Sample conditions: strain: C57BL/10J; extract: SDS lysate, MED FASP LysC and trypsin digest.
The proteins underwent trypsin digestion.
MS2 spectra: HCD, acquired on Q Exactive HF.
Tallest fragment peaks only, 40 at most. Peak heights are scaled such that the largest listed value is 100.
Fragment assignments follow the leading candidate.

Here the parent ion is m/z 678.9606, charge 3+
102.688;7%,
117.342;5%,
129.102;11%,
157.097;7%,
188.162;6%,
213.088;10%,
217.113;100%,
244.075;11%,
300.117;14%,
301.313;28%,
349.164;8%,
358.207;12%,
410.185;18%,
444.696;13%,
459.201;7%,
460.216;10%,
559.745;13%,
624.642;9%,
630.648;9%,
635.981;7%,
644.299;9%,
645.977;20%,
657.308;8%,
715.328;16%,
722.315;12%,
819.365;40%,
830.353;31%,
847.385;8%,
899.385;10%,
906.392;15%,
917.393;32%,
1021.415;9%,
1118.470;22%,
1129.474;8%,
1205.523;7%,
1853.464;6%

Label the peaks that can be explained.
358.207 y3 +PNK, 722.315 y7, 819.365 y8 +P, 410.185 y8^2+, 906.392 y9 +S, 1021.415 y10 +D, 1118.470 y11 +P, 559.745 y11^2+, 1205.523 y12 +S, 460.216 b4, 644.299 b6 +PS, 715.328 b7 +A, 830.353 b8 +D, 917.393 b9 +S, 459.201 b9^2+, 1129.474 b11 +PD, 129.102 y1-H2O, 444.696 y9-H2O^2+, 349.164 b7-H2O^2+, 899.385 b9-H2O, 213.088 int(PD), 300.117 int(DSP)

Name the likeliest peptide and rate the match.
1. SRSEPSADSPDSPSSCSPNK (secure, 99%)

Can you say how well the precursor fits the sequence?
Computed m/z 678.9605, giving +0.2 ppm error.

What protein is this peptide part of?
NHS-like protein 1 (Nhsl1, Q8CAF4), residues 1443 to 1462.

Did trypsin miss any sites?
Total missed: 1 (after R2).

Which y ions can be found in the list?
y3, y7, y8, y9, y10, y11 and y12.